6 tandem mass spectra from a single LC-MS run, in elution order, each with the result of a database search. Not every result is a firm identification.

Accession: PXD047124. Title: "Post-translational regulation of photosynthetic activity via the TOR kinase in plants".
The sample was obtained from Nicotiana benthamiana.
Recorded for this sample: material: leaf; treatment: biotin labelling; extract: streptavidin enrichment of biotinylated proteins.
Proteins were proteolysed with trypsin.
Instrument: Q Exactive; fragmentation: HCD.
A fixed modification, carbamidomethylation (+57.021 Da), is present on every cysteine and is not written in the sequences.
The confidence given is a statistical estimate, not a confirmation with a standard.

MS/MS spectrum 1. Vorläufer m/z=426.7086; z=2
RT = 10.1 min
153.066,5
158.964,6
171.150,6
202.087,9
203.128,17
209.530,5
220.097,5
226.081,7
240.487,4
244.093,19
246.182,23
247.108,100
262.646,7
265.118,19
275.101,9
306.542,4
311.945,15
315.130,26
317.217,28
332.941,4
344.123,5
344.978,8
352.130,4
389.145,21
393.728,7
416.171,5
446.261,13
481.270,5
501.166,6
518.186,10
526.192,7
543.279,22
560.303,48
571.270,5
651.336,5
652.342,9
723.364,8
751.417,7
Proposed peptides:
1) EYNEAVK, highly likely
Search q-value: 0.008
Peak annotations:
- y2, 246.182
- a2, 265.118
- b2-H2O, 275.101
- internal-NEA, 315.130
- y3, 317.217
- b3-H2O, 389.145
- y4, 446.261
- b4-H2O, 518.186
- y5-NH3, 543.279
- y5, 560.303
- y6, 723.364

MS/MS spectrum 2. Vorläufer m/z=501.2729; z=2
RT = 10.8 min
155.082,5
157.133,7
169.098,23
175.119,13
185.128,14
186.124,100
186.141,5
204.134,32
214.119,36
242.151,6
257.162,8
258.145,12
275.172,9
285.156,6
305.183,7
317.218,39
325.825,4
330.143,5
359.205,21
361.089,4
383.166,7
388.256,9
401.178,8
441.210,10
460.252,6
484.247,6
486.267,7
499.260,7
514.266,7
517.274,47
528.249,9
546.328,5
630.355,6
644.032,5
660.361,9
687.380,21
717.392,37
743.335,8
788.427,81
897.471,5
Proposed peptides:
1) VNIASGTPSR, about even
2) VNAISGTPSR, less likely
Peak annotations, taking the likeliest candidate:
- internal-IA-CO, 157.133
- y1, 175.119
- internal-IA, 185.128
- a2, 186.124
- b2, 214.119
- y3, 359.205
- y4, 460.252
- y5-H2O, 499.260
- y5, 517.274
- y8, 788.427

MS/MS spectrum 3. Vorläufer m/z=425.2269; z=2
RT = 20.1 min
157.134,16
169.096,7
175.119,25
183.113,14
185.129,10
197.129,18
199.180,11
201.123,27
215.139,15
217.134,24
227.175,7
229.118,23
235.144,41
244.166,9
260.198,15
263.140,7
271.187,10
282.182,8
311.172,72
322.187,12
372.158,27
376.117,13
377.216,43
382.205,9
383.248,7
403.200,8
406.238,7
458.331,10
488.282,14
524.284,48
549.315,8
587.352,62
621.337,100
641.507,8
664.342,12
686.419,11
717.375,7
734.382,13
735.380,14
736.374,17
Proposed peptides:
1) IDPFTTR, highly likely
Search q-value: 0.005
Peak annotations:
- y1, 175.119
- a2, 201.123
- b2, 229.118
- y5++, 311.172
- y3, 377.216
- y4, 524.284
- y5, 621.337

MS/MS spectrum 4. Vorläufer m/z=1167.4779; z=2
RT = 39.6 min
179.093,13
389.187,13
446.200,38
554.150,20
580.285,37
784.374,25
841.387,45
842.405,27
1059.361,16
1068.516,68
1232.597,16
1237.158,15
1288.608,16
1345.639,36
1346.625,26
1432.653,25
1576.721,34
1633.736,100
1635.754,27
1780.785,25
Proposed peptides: not identified

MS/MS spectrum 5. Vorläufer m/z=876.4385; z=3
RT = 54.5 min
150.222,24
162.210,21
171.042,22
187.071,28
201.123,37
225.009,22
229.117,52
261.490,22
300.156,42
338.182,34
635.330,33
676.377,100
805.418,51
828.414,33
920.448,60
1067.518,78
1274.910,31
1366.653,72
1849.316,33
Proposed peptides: unidentified

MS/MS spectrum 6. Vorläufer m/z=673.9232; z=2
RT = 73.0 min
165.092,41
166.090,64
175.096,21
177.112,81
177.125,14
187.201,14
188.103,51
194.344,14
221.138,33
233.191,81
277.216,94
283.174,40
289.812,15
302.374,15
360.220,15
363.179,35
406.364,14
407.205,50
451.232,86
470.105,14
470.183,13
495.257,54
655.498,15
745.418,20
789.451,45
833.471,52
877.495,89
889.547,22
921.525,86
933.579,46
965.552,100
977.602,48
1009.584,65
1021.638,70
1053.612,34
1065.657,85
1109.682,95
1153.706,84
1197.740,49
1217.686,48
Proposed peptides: unknown